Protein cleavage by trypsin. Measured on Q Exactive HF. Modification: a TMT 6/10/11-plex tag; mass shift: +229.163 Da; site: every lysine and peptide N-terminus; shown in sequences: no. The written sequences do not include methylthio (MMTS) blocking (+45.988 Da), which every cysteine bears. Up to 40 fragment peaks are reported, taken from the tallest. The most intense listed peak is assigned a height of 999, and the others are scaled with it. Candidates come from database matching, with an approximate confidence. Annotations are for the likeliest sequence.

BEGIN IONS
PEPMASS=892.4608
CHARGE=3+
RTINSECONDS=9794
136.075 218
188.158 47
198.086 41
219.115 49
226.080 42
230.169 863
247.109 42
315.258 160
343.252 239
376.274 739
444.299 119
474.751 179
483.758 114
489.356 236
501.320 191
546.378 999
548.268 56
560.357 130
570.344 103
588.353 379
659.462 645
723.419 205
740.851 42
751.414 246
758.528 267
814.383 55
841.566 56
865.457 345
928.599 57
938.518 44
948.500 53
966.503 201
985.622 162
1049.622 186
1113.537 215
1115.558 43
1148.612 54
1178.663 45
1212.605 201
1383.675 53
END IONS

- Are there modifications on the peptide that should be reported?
  Yes, this peptide carries oxidation on M8 and oxidation on M16.

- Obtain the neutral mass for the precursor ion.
  2674.361 Da, the result of (m/z minus 1.00728) times 3.

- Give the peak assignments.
  y1 +K: 376.274
y2 +L: 489.356
y3 +G: 546.378
y4 +L: 659.462
y5 +V: 758.528
y8 +GSM(ox): 1049.622
y9 +E: 1178.663
b1 +L: 343.252
b2 +T: 444.299
b3 +G: 501.320
b4 +S: 588.353
b5 +Y: 751.414
b6 +N: 865.457
b7 +T: 966.503
b8 +M(ox): 1113.537
b9 +V: 1212.605
b11 +GN: 1383.675
y6-CH4SO: 841.566
y7-CH4SO: 928.599
y8-CH4SO: 985.622
b4-H2O: 570.344
b7-H2O: 948.500
b9-CH4SO: 1148.612
a1: 315.258
a4: 560.357
a5: 723.419
M(ox)V-CO internal: 219.115
M(ox)V internal: 247.109
Y immonium: 136.075
tag ion: 230.169

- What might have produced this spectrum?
  LTGSYNTM(ox)VGNNEGSM(ox)VLGLK
Match confidence: secure, 99%

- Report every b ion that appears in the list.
  b1, b2, b3, b4, b5, b6, b7, b8, b9 and b11.

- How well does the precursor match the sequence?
  -4.0 ppm, based on a calculated m/z of 892.4643.

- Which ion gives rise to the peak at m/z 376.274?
  The ion at m/z 376.274 is y1, corresponding to the last residue (K), charge 1+.

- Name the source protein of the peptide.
  Sorting and assembly machinery component 50 homolog (Samm50, Q8BGH2, Mus musculus), residues 128 to 148; the same sequence is also encoded elsewhere (other genes: 1).